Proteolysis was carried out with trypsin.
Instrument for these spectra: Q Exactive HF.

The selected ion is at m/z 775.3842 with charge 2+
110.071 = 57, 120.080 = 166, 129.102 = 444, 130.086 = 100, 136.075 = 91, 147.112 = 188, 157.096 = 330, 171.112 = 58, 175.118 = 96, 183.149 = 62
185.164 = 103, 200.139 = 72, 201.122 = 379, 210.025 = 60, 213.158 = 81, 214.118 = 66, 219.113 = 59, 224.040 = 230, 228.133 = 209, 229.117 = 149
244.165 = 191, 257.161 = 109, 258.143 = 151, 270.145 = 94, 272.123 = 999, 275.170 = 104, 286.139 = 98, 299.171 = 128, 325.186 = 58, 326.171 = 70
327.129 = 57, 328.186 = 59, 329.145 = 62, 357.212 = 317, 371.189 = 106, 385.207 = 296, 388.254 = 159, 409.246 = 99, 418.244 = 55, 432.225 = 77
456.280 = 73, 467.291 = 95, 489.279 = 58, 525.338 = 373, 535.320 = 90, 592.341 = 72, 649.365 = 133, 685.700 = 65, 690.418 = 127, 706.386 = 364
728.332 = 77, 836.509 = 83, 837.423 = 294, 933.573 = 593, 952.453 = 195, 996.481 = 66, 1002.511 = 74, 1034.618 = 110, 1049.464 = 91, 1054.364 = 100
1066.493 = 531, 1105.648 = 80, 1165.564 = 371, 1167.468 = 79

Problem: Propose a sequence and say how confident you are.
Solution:
* GVDIVNDMGGGFLQK	confident

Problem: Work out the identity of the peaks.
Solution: 120.080 imm. F, 129.102 a2, 130.086 y1-NH3, 147.112 y1, 157.096 b2, 185.164 internal-IV-CO, 201.122 internal-DI-CO, 213.158 internal-IV, 214.118 internal-VN, 229.117 internal-DI, 257.161 y2-H2O, 258.143 y2-NH3, 272.123 b3, 275.170 y2, 328.186 internal-VDI, 329.145 internal-VND, 357.212 a4, 385.207 b4, 388.254 y3, 535.320 y4, 592.341 y5, 649.365 y6, 706.386 y7, 837.423 y8, 952.453 y9, 1049.464 y10-NH3, 1066.493 y10, 1165.564 y11
Likely interfering peptide: GGIAFATPPTIPLAPK, charge 2, m/z 775.95; its peaks: 228.133 b3, 244.165 y2, 299.171 b4, 525.338 y5, 933.573 y9, 1034.618 y10